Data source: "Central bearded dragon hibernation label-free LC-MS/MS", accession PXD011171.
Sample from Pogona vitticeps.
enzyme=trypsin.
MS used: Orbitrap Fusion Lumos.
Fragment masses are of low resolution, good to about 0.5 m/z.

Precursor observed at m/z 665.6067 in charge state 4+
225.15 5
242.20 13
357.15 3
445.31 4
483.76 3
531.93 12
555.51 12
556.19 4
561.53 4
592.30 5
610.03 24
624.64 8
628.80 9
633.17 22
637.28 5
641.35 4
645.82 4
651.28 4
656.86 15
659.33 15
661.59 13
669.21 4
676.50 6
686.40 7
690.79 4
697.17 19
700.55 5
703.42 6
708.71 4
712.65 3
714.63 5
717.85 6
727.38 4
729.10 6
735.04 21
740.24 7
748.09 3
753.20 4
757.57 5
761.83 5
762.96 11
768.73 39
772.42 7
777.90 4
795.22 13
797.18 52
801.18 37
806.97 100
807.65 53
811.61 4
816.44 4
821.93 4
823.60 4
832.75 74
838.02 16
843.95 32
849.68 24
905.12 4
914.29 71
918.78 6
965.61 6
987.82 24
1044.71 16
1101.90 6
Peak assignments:
* 225.15 = b2-NH3
* 242.20 = b2
* 357.15 = b3
* 531.93 = y15³⁺
* 555.51 = y16³⁺
* 610.03 = y17³⁺
* 686.40 = b6
* 735.04 = y20³⁺
* 740.24 = y13²⁺
* 768.73 = y14²⁺ or y21³⁺
* 797.18 = y15²⁺
* 806.97 = y22³⁺
* 816.44 = b7-NH3
* 832.75 = y16²⁺
* 849.68 = y23³⁺
* 914.29 = y17²⁺
* 965.61 = y9
* 987.82 = y18²⁺
* 1044.71 = y19²⁺
* 1101.90 = y20²⁺
Interpretation: LQDTNNFYAGGQTKRPPKLGQIGR
Certainty: 0.99
Chemical formula: C116H187N37O35
Theoretical neutral mass: 2658.3990 Da
Mass error: -0.5 ppm
Matched intensity: 56%
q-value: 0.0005
Protein match: Calcium/calmodulin-dependent protein kinase II inhibitor 1 (CAMK2N1, A0A6J0SK92)
Protein's organism: Pogona vitticeps